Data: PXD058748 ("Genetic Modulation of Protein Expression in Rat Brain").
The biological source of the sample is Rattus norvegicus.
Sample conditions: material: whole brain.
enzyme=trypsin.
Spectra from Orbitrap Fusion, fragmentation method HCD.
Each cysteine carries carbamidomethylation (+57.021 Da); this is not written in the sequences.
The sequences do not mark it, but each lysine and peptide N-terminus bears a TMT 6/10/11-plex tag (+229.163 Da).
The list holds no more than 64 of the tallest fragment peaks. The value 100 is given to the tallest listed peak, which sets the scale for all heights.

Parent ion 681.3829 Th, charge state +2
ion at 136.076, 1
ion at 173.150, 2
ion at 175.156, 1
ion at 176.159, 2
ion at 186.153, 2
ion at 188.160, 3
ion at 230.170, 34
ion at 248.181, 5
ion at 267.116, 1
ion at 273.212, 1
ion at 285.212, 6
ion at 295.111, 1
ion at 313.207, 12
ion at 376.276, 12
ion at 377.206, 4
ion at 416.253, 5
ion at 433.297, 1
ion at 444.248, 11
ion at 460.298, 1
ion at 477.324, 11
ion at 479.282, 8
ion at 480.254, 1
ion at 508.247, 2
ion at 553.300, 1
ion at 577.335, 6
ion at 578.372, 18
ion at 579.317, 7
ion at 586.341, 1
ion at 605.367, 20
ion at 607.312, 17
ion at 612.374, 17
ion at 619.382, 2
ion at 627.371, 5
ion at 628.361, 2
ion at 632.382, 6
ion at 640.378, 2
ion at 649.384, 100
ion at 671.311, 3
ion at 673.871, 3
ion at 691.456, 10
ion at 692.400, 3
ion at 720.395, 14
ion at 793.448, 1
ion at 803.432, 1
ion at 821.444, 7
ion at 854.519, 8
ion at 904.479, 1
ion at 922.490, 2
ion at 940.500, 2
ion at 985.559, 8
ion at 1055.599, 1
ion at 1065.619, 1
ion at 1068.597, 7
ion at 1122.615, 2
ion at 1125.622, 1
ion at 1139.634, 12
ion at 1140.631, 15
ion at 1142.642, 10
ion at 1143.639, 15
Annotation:
376.276 y1
477.324 y2
578.372 y3
691.456 y4
854.519 y5
985.559 y6
377.206 b1
508.247 b2
671.311 b3
460.298 y2-17
444.248 b2-64
607.312 b3-64
720.395 b4-64
821.444 b5-64
922.490 b6-64
480.254 a2
649.384 p-64^2
136.076 imm. Y
230.170 whole tag
Call: M[Oxidation]MYLTTK
Match probability: 99%
Elemental formula: C55[13C]8H106N10[15N]2O16S2 | Calculated monoisotopic mass: 1360.7500 Da | Share of listed intensity explained: 58% | Bonds covered: 6 of 6 | From protein: MAGUK p55 subfamily member 2 (Mpp2, D3ZAA9) | Protein positions: 321-327 | Residues the ladder does not order: none